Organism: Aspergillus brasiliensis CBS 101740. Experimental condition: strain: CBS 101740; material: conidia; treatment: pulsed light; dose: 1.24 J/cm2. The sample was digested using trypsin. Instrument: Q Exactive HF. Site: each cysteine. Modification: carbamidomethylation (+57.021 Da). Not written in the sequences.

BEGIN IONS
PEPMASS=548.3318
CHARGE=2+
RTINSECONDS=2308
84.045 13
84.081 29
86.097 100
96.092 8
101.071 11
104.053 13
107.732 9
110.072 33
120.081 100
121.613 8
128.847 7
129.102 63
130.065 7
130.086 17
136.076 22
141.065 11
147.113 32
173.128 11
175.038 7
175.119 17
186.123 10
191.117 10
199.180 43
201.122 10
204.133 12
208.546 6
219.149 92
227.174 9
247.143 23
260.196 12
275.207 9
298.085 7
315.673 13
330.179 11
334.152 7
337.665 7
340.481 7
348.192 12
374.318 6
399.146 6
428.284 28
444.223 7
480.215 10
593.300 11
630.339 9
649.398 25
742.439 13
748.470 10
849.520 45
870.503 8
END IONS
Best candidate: FVTVGFGIKK
Certainty: confident
Could also be: none
Monoisotopic mass: 1094.6488 Da
Precursor mass error: +0.2 ppm
Matched intensity: 62%
Bond coverage: 5 of 9
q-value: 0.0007
Protein match: Elongation factor 1-beta (ASPBRDRAFT_120976, A0A1L9UQJ0)
Position in protein: 178-187
Observed mass: 1094.649 Da
Order not fixed by the main ion series: F1-V2, G5-I8
Labelled peaks: 120.081 [imm F], 86.097 [imm L/I], 219.149 [a2], 129.102 [y1-H2O], 849.520 [y8], 147.113 [y1], 84.081 [imm K-NH3], 428.284 [y4-NH3], 649.398 [y6], 247.143 [b2], 130.086 [y1-NH3], 348.192 [b3], 330.179 [b3-H2O], 173.128 [internal VT-CO], 201.122 [internal VT], 748.470 [y7], 275.207 [y2]